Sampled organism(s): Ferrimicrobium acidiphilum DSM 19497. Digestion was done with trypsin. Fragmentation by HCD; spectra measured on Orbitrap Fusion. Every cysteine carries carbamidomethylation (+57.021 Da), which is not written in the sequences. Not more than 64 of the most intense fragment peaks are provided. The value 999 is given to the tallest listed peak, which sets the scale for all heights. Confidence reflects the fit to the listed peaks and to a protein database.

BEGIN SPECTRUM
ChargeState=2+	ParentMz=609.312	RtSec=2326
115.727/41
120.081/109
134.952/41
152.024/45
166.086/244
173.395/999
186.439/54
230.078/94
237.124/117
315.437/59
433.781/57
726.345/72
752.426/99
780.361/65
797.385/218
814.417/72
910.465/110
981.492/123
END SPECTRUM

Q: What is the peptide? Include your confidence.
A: NDPITGQAIAAF, probability 0.99

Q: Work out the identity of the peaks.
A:
Imm-F	120.081
y1	166.086
b2	230.078
y2	237.124
b7	726.345
b8-NH3	780.361
b8	797.385
b9	910.465
b10	981.492

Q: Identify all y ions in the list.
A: y1 and y2.

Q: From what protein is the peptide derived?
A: Acetate--CoA ligase (acsA2, A0A0D8FRT3), residues 558 to 569.

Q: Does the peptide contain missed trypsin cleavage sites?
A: Missed cleavages: none.

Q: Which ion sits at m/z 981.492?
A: For m/z 981.492, the assignment is b10: the first 10 residues (NDPITGQAIA), charge 1+.